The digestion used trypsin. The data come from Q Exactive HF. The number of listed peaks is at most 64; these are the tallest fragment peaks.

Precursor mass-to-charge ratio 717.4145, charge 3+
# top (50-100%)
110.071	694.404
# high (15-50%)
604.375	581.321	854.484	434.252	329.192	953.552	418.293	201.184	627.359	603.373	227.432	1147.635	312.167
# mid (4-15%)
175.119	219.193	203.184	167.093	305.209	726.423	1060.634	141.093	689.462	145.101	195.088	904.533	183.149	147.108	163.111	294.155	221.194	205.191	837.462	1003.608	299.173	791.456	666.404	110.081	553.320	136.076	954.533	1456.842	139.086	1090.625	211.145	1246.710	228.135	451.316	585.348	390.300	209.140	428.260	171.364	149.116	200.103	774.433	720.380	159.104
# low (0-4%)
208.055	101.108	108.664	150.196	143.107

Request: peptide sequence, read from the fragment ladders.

Given a precursor m/z of 717.4145 and a charge of 3+, the neutral mass equals 2149.222 Da.

y-ion series, C-terminus onward, starting at 19.018 (water plus a proton):
y1 175.119: +156.101 = R
y3 329.192: +154.073 = a gap consistent with G + P
y4 428.260: +99.068 = V
y6 627.359: +199.099 = a gap consistent with A + Q
y7 726.423: +99.064 = V
y8 854.484: +128.061 = Q
y9 953.552: +99.068 = V
y10 1090.625: +137.073 = H
y11 1147.635: +57.010 = G
y12 1246.710: +99.075 = V
y14 1456.842: +210.132 = a gap consistent with L/I + P
Last y -> MH+ (whole peptide): 693.39 = residues not identified by this step

Reading from the N-terminal end, the b series starts at a proton (1.007):
b1 434.252: +433.245 = E with the terminal +304.21
b2 581.321: +147.069 = F
b3 694.404: +113.083 = L/I
b4 791.456: +97.052 = P
b5 904.533: +113.077 = L/I
b6 1003.608: +99.075 = V
b7 1060.634: +57.026 = G

These singly charged ions give only part of the sequence: [iTRAQ8plex]-EFLPLVGHVQV<199.099>V<154.073>R. Read L as L or I.

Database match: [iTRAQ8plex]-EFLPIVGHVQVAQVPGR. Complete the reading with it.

199.099 Da is AQ, whose residues add up to 199.096.
154.073 Da is PG, whose residues add up to 154.074.
Total: 2149.231 Da calculated, 2149.222 Da from the precursor.

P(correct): 0.99
Marked peaks: 175.119: y1; 329.192: y3; 428.260: y4; 627.359: y6; 726.423: y7; 854.484: y8; 953.552: y9; 1090.625: y10; 1147.635: y11; 1246.710: y12; 1456.842: y14; 434.252: b1; 581.321: b2; 694.404: b3; 791.456: b4; 904.533: b5; 1003.608: b6; 1060.634: b7; 312.167: y3-NH3; 837.462: y8-NH3; 553.320: a2; 666.404: a3; 167.093: internal GH-CO; 183.149: internal LP-CO; 195.088: internal GH; 200.103: internal AQ; 211.145: internal LP; 228.135: internal VQ; 294.155: internal VGH; 299.173: internal QVA; 110.071: H immonium; 305.209: intact tag